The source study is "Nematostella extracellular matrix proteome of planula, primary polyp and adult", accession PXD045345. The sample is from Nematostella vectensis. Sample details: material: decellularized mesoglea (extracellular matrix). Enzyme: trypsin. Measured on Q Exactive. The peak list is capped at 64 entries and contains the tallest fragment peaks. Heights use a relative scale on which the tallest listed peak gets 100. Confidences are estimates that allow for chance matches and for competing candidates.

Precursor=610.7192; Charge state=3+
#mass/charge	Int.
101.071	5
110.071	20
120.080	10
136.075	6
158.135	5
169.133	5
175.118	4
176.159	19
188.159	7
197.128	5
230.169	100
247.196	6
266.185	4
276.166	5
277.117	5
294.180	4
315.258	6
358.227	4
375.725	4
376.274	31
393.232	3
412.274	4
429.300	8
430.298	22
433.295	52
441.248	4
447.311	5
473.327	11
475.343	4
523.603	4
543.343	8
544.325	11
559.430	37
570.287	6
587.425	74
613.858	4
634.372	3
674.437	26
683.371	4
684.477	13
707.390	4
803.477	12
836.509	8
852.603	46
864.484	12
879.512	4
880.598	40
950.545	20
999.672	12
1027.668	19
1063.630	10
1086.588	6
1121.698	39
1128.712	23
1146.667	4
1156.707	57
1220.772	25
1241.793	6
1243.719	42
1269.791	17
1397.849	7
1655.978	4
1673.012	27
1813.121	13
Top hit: (tmt)-K(tmt)PPVFELQGK(tmt) (99%)
Share of listed intensity explained: 69%
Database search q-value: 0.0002
Organism: Nematostella vectensis
Precursor neutral mass: 1829.136 Da
Fragment assignments: 376.274 = y1 +K(tmt); 433.295 = y2 +G; 674.437 = y4 +LQ; 803.477 = y5 +E; 950.545 = y6 +F; 1146.667 = y8 +PV; 1243.719 = y9 +P; 587.425 = b1 +(tmt)-K(tmt); 684.477 = b2 +P; 880.598 = b4 +PV; 1027.668 = b5 +F; 1156.707 = b6 +E; 1269.791 = b7 +L; 1397.849 = b8 +Q; 543.343 = y3-H2O; 544.325 = y3-NH3; 559.430 = a1; 852.603 = a4; 999.672 = a5; 1128.712 = a6; 1241.793 = a7; 169.133 = int PV-CO; 197.128 = int PV; 277.117 = int FE; 294.180 = int PPV; 441.248 = int PPVF; 570.287 = int PPVFE; 683.371 = int PPVFEL; 101.071 = imm(Q); 120.080 = imm(F); 230.169 = whole tag